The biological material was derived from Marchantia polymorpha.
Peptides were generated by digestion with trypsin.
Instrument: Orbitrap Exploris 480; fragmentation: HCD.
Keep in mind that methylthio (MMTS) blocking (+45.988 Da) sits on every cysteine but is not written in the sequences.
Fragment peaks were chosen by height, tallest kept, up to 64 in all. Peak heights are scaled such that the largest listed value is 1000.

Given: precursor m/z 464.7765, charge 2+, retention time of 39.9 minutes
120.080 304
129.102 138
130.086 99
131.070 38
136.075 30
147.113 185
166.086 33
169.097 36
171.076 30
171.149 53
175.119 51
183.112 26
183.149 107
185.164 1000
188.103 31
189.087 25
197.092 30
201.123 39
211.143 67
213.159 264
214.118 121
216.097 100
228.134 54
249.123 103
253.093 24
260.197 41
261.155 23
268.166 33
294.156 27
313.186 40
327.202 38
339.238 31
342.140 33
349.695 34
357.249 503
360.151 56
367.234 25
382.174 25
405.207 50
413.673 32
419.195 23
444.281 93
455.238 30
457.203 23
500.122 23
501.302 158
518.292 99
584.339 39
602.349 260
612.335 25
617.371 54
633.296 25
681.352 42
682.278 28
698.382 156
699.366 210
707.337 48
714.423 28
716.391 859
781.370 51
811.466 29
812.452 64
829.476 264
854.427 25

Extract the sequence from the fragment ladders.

The neutral mass of the precursor (m/z 464.7765, 2+) is 927.538 Da.

y series | from C-terminus | start H2O + H+ (19.018):
y1 147.113: +128.095 = K
y2 260.197: +113.084 = L/I
y3 357.249: +97.052 = P
y4 444.281: +87.032 = S
y5 501.302: +57.021 = G
y6 602.349: +101.047 = T
y7 716.391: +114.042 = N
y8 829.476: +113.085 = L/I
Gap between the last y ion and the whole peptide (MH+): 99.07 = V

Reading the b ions from the N-terminus, with a proton (1.007) as the start:
b2 213.159: +212.152 = a gap, perhaps L/I + V
b3 327.202: +114.043 = N

VLNTGSPIK, calculated mass 927.539 Da, is the peptide that was matched. Note that the steps do not separate L from I.

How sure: 0.99
Marked peaks: 185.164 -> a2 | 716.391 -> y7 | 357.249 -> y3 | 213.159 -> b2 | 829.476 -> y8 | 602.349 -> y6 | 699.366 -> y7-NH3 | 147.113 -> y1 | 501.302 -> y5 | 698.382 -> y7-H2O | 129.102 -> y1-H2O | 183.149 -> internal PI-CO | 216.097 -> internal NT | 130.086 -> y1-NH3 | 444.281 -> y4 | 211.143 -> internal PI | 812.452 -> y8-NH3 | 360.151 -> internal NTGS | 228.134 -> internal LN | 260.197 -> y2 | 584.339 -> y6-H2O | 327.202 -> b3 | 349.695 -> y7-H2O²⁺ | 188.103 -> internal NT-CO | 339.238 -> y3-H2O | 811.466 -> y8-H2O